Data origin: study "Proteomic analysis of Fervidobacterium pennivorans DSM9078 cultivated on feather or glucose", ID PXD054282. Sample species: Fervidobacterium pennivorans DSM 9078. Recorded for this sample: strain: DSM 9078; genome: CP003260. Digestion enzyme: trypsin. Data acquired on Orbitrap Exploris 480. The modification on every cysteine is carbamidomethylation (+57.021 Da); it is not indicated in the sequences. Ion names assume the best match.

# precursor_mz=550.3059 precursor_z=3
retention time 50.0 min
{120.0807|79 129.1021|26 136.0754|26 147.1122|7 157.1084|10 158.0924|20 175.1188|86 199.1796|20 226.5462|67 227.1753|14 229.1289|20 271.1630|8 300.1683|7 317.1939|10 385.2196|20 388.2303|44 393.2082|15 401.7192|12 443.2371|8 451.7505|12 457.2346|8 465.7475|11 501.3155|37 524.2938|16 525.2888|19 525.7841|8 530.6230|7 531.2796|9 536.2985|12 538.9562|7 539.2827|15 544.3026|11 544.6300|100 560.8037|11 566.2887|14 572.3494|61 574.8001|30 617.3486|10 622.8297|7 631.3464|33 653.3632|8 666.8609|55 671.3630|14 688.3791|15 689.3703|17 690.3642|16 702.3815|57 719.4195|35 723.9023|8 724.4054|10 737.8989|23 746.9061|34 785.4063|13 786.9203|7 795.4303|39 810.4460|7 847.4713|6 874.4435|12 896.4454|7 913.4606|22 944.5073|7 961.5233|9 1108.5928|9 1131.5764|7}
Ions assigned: 120.0807 immonium F; 157.1084 y1-18; 158.0924 y1-17; 175.1188 y1; 229.1289 y2-17; 271.1630 b4^2+; 300.1683 y3-17; 317.1939 y3; 385.2196 b3; 388.2303 y4; 393.2082 b6-17^2+; 401.7192 b6^2+; 457.2346 b7-17^2+; 465.7475 b7^2+; 501.3155 y5; 524.2938 b4-17; 539.2827 b8^2+; 544.3026 precursor-18^3+; 544.6300 precursor-17^3+; 566.2887 b9-17^2+; 572.3494 y6; 574.8001 b9^2+; 622.8297 b10-17^2+; 631.3464 b10^2+; 666.8609 b11^2+; 671.3630 b5-17; 688.3791 b5; 690.3642 y12^2+; 702.3815 b12^2+; 719.4195 y7; 737.8989 b13^2+; 746.9061 y13^2+; 785.4063 b6-17; 847.4713 y8; 913.4606 b7-17; 944.5073 y9-17; 961.5233 y9; 1108.5928 y10; 1131.5764 b9-17
Possible peptides:
- RLDRFNQFAIAAAR (prob. 99%)
Mods: none; Formula: C73H117N25O19; Monoisotopic mass: 1647.8958 Da; Error: +0.1 ppm; Explained intensity: 73%; Protein match: 3-oxoacyl-[acyl-carrier-protein] synthase 2 (Ferpe_0891, H9UBW0); Position in protein: 69-82; Taxon: Fervidobacterium pennivorans; Observed mass: 1647.896 Da; Order not shown by the fragments: none